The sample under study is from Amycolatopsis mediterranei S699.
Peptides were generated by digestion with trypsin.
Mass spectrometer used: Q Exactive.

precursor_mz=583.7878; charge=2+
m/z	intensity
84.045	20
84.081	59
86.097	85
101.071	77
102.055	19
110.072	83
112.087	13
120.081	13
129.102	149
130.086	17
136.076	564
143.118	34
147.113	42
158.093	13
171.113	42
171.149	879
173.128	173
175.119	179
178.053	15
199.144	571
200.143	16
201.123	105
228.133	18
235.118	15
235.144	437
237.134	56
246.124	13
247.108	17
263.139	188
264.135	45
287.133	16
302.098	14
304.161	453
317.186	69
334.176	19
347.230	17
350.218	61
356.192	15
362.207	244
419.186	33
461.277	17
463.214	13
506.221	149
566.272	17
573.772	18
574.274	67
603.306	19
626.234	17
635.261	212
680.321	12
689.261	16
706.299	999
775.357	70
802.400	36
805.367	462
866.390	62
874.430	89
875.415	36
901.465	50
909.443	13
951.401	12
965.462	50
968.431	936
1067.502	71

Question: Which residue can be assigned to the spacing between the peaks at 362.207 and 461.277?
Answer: Between the peaks lies a gap of 99.070, matching valine (V), for which the residue mass is 99.068.

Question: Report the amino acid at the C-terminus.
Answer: Arginine [R].

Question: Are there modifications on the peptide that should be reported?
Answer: None.

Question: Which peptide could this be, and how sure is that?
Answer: VVYVAESDER (0.99)

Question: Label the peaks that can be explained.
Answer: y(6) 706.299, y(8) 968.431, a(2) 171.149, b(2) 199.144, Y immonium 136.076, y(7) 805.367, y(2) 304.161, int VY-CO 235.144, b(3) 362.207, y(5) 635.261, int VY 263.139, y(1) 175.119, y(4) 506.221, y(9) 1067.502, int VA 171.113, int VA-CO 143.118, y(3) 419.186, E-H2O immonium 84.045, int YVA 334.176, E immonium 102.055, b(4) 461.277, y(2)-NH3 287.133, R-NH3 immonium 112.087, y(1)-NH3 158.093, int YVAE 463.214, y(8)-NH3 951.401

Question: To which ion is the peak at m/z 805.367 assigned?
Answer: m/z 805.367, ion y(7), the last 7 residues (VAESDER), charge 1+.